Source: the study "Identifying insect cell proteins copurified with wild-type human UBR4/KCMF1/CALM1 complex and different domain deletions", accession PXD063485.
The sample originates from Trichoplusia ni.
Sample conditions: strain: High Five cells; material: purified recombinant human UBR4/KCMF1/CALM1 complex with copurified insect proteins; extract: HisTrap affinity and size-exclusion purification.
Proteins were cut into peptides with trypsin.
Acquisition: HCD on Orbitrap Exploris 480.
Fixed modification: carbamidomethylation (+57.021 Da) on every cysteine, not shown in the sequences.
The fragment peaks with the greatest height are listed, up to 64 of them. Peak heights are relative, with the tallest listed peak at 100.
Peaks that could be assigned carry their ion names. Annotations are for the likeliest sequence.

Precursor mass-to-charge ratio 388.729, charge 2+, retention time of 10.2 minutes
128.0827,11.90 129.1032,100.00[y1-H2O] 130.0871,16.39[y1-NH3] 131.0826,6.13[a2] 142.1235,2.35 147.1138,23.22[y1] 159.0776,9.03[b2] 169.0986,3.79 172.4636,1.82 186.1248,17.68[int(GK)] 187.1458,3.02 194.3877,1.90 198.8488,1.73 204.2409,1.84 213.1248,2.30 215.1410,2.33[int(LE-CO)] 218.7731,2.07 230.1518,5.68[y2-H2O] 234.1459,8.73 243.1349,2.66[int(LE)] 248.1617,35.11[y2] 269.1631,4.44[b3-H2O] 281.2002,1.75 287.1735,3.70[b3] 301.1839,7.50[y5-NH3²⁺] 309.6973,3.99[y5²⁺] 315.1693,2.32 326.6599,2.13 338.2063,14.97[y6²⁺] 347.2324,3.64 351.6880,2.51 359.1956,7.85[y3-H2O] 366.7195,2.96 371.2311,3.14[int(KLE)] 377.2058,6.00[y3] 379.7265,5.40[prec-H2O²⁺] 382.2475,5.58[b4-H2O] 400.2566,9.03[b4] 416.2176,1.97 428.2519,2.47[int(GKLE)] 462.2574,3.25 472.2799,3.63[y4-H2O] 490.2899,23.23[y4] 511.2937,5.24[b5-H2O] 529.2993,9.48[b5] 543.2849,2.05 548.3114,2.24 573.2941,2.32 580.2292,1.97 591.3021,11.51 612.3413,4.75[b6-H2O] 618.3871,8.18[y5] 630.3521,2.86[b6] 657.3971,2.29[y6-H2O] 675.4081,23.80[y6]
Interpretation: TGKLETK (99%)
Formula: C33H61N9O12 | Monoisotopic mass: 775.4440 Da | Cleavages seen: 6 of 6 | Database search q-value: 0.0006 | From protein: Protein 4.1 homolog isoform X1 (LOC113494423, A0A7E5VJS5) | Protein positions: 1727-1733 | Precursor neutral mass: 775.443 Da | Residues the ladder does not order: none